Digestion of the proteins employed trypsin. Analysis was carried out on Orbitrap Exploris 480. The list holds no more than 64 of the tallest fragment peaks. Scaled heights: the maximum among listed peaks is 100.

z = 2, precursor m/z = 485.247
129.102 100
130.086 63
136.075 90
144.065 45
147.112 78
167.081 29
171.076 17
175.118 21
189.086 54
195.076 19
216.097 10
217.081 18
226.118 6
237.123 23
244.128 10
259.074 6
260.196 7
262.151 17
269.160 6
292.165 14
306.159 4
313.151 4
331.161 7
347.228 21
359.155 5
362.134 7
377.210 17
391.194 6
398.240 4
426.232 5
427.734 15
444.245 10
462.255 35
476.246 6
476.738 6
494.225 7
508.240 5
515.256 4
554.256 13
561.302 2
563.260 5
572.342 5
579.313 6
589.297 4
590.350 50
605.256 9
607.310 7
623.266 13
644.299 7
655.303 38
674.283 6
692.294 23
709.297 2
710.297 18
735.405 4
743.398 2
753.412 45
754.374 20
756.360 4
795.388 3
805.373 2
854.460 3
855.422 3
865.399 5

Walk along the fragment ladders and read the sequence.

Precursor m/z = 485.247, charge = 2+, neutral mass = 968.479 Da.

Reading from the C-terminal end, the y series starts at water plus a proton (19.018):
y1 147.112: +128.094 = K
y2 260.196: +113.084 = L/I
y3 347.228: +87.032 = S
y4 462.255: +115.027 = D
y5 590.350: +128.095 = K
y6 753.412: +163.062 = Y
y7 854.460: +101.048 = T
Subtracting the last y ion from MH+: 115.03 = D

We read the b series from the N-terminus, starting from a proton (1.007):
b2 217.081: +216.074 = maybe D + T, or E + S; order not shown
b4 508.240: +291.159 = maybe K + Y; order not shown
b5 623.266: +115.026 = D
b6 710.297: +87.031 = S
Beyond the last b ion, up to the whole peptide (MH+, less water): 241.18 = maybe K + L/I; order not shown

For the matched peptide, DTYKDSIK, the calculated mass is 968.481 Da. The steps do not tell L from I, so the letters chosen there are not shown by the ladders.

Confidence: firm
Ion assignments: 129.102 is y1-H2O+, 130.086 is y1-NH3+, 136.075 is imm(Y), 147.112 is y1+, 189.086 is a2+, 217.081 is b2+, 244.128 is internal KD, 260.196 is y2+, 292.165 is internal YK, 313.151 is internal KDS-H2O, 331.161 is internal KDS, 347.228 is y3+, 362.134 is b3-H2O+, 377.210 is y6++, 427.734 is y7++, 444.245 is y4-H2O+, 462.255 is y4+, 476.246 is precursor-H2O++, 476.738 is precursor-NH3++, 494.225 is internal YKDS, 508.240 is b4+, 572.342 is y5-H2O+, 590.350 is y5+, 605.256 is b5-H2O+, 623.266 is b5+, 692.294 is b6-H2O+, 710.297 is b6+, 735.405 is y6-H2O+, 753.412 is y6+, 805.373 is b7-H2O+, 854.460 is y7+
Likely interfering peptide: NTVTYESR, 2+, precursor 485.24. Ions: 175.118 is y1+, 216.097 is b2+, 262.151 is y2+, 391.194 is y3+, 554.256 is y4+, 655.303 is y5+, 754.374 is y6+, 855.422 is y7+